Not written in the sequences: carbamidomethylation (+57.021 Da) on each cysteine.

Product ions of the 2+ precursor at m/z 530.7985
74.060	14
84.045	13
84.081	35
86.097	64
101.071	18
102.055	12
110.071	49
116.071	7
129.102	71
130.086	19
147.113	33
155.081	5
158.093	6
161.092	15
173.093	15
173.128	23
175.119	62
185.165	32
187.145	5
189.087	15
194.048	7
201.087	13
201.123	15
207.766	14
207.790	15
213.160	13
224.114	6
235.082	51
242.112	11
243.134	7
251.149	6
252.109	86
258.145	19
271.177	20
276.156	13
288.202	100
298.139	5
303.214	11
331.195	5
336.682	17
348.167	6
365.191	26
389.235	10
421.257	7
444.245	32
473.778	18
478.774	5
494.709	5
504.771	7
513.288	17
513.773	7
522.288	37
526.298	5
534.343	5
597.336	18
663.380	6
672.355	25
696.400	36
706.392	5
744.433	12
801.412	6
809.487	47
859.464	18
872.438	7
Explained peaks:
  147.113 y(1)
  276.156 y(2)
  389.235 y(3)
  526.298 y(4)
  597.336 y(5)
  696.400 y(6)
  809.487 y(7)
  473.778 y(8)++
  252.109 b(2)
  365.191 b(3)
  672.355 b(6)
  336.682 b(6)++
  129.102 y(1)-H2O
  130.086 y(1)-NH3
  258.145 y(2)-H2O
  235.082 b(2)-NH3
  348.167 b(3)-NH3
  224.114 a(2)
  522.288 prec-NH3++
  185.165 internal LV-CO
  213.160 internal LV
  243.134 internal LE
  251.149 internal HL
  421.257 internal HLVA
  84.045 immonium E-H2O
  84.081 immonium K-NH3
  86.097 immonium L/I
  102.055 immonium E
  110.071 immonium H
Interpretation: NHLVAHLEK
P(correct): 0.99
Runners-up: none in contention
Formula: C47H77N15O13 | Order not fixed by the main ion series: none

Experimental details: Sample source (organism): Amycolatopsis mediterranei S699. Proteins were cut into peptides with trypsin. Acquisition instrument: Q Exactive.